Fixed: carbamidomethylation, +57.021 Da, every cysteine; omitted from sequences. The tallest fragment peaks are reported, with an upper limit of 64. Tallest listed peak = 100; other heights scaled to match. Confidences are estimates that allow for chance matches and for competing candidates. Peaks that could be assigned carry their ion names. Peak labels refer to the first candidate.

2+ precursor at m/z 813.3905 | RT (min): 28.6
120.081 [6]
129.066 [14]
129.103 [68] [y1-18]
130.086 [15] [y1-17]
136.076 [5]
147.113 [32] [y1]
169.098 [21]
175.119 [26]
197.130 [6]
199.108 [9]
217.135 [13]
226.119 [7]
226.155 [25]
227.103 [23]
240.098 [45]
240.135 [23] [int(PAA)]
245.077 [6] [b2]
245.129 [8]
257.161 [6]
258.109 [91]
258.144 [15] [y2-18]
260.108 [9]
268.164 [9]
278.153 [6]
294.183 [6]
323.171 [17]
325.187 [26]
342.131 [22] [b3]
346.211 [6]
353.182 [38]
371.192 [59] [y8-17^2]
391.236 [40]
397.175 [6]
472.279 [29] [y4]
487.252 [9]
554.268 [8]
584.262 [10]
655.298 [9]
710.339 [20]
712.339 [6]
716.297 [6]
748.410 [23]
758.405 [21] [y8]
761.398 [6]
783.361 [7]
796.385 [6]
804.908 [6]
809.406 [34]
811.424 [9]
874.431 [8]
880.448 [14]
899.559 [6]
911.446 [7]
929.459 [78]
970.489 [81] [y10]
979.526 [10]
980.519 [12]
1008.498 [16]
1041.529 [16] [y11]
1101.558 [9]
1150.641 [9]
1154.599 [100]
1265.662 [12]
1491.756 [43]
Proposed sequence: DEPAATAPDAGASPVEK
Confidence: 0.90
Formula: C68H108N18O28
Error: +5.2 ppm
Bonds covered: 7 of 16
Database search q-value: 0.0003
Source protein: Myristoylated alanine rich protein kinase C substrate (MARCKS, A0AC11ECU7)
Protein positions: 113-129
Precursor neutral mass: 1624.766 Da
Residues the ladder does not order: D1-E2, A4-T6, P8-D9, A10-S13, P14-E16

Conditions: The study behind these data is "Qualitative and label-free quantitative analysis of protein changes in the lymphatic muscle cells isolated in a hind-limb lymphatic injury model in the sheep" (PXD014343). organism=Ovis aries. Experimental condition: material: primary lymphatic muscle cells (cultured); medium: DMEM high glucose with 10% fetal bovine serum; pooling: cells pooled from three sheep by leg of origin. enzyme=trypsin. Source instrument: Q Exactive.